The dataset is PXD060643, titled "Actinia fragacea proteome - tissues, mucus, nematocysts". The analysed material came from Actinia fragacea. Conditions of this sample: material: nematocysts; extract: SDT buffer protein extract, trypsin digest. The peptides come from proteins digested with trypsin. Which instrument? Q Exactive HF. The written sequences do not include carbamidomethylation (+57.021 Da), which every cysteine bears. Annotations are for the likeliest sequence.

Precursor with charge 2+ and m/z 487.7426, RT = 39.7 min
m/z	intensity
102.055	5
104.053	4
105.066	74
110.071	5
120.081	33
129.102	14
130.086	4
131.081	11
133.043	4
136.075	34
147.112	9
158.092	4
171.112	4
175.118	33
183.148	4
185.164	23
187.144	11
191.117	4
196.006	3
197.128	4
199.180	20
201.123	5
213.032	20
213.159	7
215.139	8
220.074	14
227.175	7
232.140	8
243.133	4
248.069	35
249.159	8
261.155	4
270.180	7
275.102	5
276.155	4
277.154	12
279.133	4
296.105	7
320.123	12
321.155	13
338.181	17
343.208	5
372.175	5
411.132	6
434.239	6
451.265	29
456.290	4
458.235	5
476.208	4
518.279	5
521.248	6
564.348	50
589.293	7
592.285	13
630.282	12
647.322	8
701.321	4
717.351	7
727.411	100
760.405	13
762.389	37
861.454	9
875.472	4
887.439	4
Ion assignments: 175.118 y1, 338.181 y2, 451.265 y3, 564.348 y4, 727.411 y5, 887.439 y6, 248.069 b2, 411.132 b3, 158.092 y1-NH3, 321.155 y2-NH3, 434.239 y3-NH3, 220.074 a2, 199.180 internal LL-CO, 227.175 internal LL, 249.159 internal YL-CO, 277.154 internal YL, 133.043 Imm-C(cam), 136.075 Imm-Y
Rank 1: SCYLLYR
Match confidence: very strong
Chemical formula: C44H67N11O12S
Calculated mass: 973.4691 Da
Precursor error: +1.5 ppm
Intensity explained: 47%
Source protein: Twinfilin (LOC116298198, A0A6P8I3L8)
Precursor neutral mass: 973.471 Da
Order not fixed by the main ion series: none